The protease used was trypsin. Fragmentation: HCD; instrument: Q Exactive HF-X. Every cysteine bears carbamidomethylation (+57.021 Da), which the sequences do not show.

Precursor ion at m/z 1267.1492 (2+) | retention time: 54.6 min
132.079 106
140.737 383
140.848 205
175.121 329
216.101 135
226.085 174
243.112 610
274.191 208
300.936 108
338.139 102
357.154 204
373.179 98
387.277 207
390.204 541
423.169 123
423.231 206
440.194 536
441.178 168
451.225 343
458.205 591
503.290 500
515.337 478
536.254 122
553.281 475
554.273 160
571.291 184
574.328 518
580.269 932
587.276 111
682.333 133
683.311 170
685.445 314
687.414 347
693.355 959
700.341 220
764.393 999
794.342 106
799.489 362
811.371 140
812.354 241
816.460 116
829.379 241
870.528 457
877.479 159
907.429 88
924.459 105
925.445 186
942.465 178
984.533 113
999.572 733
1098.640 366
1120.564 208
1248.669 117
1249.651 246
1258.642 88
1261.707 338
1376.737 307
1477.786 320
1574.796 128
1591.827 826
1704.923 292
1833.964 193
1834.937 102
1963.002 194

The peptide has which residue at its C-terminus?
Arginine, i.e. R.

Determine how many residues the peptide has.
Residues: 22.

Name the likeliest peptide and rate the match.
NQNTIEEINTDYVEANGIQIVR, firm, 99%

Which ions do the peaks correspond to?
m/z 175.121: y1 +R
m/z 274.191: y2 +V
m/z 387.277: y3 +I
m/z 515.337: y4 +Q
m/z 685.445: y6 +GI
m/z 799.489: y7 +N
m/z 870.528: y8 +A
m/z 999.572: y9 +E
m/z 1098.640: y10 +V
m/z 1261.707: y11 +Y
m/z 1376.737: y12 +D
m/z 1477.786: y13 +T
m/z 1591.827: y14 +N
m/z 1704.923: y15 +I
m/z 1833.964: y16 +E
m/z 1963.002: y17 +E
m/z 243.112: b2 +NQ
m/z 357.154: b3 +N
m/z 458.205: b4 +T
m/z 571.291: b5 +I
m/z 700.341: b6 +E
m/z 829.379: b7 +E
m/z 942.465: b8 +I
m/z 1574.796: y14-NH3
m/z 226.085: b2-NH3
m/z 440.194: b4-H2O
m/z 441.178: b4-NH3
m/z 553.281: b5-H2O
m/z 683.311: b6-NH3
m/z 811.371: b7-H2O
m/z 812.354: b7-NH3
m/z 924.459: b8-H2O
m/z 925.445: b8-NH3
m/z 1258.642: precursor-NH3++
m/z 216.101: int(NT)

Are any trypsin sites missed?
None were missed.

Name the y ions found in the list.
y1, y2, y3, y4, y6, y7, y8, y9, y10, y11, y12, y13, y14, y15, y16 and y17.

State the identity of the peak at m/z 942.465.
It is b8 at m/z 942.465: the first 8 residues (NQNTIEEI), charge 1+.

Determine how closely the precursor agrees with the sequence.
From the calculated m/z, 1267.1301, an error of +15.1 ppm follows.